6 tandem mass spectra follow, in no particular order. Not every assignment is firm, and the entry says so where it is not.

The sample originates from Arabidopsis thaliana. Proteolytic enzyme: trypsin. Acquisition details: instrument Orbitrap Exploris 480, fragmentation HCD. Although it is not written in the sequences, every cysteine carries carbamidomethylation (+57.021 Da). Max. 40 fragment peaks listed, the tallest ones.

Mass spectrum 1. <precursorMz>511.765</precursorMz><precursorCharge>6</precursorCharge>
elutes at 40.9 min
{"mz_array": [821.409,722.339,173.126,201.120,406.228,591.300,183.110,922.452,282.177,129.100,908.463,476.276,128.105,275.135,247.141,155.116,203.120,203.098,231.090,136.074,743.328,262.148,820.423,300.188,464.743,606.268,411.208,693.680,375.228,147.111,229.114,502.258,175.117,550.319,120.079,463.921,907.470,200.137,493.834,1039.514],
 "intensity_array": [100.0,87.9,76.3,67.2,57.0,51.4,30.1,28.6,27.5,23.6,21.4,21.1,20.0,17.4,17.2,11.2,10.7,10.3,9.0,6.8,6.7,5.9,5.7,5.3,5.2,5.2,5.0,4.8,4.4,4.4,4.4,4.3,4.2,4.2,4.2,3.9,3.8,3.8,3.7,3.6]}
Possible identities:
1. VTEVETEAKPLLKEDRSDPAIHDSQEK via the M+1 peak | low, 55%
Peak labels:
y1-H2O	129.100
y1	147.111
a2	173.126
b2-H2O	183.110
b2	201.120
int PAI	282.177
y5	606.268
y6	743.328
b22 3+	820.423
y18 2+	1039.514

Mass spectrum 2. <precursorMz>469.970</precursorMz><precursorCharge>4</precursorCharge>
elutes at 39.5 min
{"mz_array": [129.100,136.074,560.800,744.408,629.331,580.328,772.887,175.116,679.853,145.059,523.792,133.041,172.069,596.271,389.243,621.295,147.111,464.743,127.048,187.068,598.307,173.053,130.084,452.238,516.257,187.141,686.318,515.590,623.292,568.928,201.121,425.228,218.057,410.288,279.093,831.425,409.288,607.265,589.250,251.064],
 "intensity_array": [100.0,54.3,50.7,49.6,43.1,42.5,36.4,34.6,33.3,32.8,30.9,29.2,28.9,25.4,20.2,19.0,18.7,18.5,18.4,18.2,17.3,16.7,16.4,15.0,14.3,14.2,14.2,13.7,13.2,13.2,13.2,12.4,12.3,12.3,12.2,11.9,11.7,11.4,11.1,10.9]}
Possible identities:
1. N[Deamidated]GCGETHGRFEEITIR | high, 90%
Peak labels:
immonium C(cam)	133.041
a2	145.059
b2	173.053
y1	175.116
y3	389.243
y13 3+	515.590
y9 2+	560.800
y14 3+	568.928
y10 2+	629.331
y11 2+	679.853
y13 2+	772.887

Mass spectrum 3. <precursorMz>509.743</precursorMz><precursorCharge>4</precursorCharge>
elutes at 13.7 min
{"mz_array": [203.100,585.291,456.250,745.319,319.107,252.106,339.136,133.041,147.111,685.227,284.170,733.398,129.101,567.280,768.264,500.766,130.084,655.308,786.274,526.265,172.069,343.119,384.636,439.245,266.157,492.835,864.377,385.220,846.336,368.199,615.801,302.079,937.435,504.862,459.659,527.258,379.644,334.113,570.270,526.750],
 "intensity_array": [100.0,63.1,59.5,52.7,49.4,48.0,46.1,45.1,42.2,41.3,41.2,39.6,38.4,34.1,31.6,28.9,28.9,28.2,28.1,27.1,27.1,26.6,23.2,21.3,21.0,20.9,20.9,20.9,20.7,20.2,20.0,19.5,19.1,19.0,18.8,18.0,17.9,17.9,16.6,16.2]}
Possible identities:
1. RPNASENQSSGDRPSLHPS | high, 90%
Peak labels:
y2	203.100
b3	368.199
b5	526.265
y10 2+	526.750
y11 2+	570.270
b6	655.308

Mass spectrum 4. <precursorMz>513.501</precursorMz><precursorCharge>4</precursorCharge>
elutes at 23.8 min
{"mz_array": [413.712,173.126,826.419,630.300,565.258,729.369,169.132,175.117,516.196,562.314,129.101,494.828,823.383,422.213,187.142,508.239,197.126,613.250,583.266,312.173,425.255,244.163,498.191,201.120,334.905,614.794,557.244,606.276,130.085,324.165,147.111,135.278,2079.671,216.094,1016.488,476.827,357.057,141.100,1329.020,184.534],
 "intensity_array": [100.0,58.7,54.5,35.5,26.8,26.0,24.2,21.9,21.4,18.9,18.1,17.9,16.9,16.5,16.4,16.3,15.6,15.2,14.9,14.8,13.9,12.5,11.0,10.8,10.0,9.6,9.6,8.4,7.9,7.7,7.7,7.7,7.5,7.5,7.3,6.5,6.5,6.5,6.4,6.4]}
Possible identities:
1. TNGQDPPLVNGN[Deamidated]GSHHLHR | high, 95%
Peak labels:
y1	175.117
b2	216.094
y2	312.173
y7 2+	422.213
y3	425.255
b5-H2O	498.191
y9 2+	508.239
b5	516.196
y4	562.314
y10 2+	565.258
y11-NH3 2+	606.276
b6	613.250
y11 2+	614.794
b8	823.383

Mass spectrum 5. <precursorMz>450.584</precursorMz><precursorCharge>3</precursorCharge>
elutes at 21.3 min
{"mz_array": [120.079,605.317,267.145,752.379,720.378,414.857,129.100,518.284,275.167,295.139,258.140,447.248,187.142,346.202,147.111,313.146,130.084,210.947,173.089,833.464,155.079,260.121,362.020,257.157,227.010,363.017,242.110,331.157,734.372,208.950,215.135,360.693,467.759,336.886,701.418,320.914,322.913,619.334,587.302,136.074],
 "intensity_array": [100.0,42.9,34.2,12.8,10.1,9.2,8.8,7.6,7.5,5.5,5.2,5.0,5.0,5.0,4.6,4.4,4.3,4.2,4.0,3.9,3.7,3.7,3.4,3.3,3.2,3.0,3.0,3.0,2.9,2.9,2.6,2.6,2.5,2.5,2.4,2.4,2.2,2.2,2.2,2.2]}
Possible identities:
1. EAITTITGKSEAK via the M+1 peak | high, 90%
Peak labels:
y1-H2O	129.100
y1-NH3	130.084
y1	147.111
a2	173.089
y7 2+	360.693
y9 2+	467.759
y10 2+	518.284
y6	619.334
y7	720.378
y8	833.464

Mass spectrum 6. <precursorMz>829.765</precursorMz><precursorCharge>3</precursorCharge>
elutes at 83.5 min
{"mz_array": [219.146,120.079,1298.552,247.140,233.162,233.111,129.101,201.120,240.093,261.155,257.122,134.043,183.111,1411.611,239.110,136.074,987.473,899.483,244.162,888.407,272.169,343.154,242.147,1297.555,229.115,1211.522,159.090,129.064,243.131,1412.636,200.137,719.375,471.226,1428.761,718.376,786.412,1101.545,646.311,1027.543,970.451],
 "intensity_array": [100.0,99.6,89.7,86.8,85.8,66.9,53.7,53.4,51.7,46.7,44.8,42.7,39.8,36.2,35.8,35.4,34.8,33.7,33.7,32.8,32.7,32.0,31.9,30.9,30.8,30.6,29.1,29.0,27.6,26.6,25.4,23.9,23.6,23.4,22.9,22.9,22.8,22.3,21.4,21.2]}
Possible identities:
1. FLEQQNQVLQTKWELLQQVD | high, 90%
Peak labels:
immonium F	120.079
y1	134.043
immonium W	159.090
y2	233.111
a2	233.162
b2	261.155
y3-H2O	343.154
b5	646.311
b7	888.407
b8-NH3	970.451
b8	987.473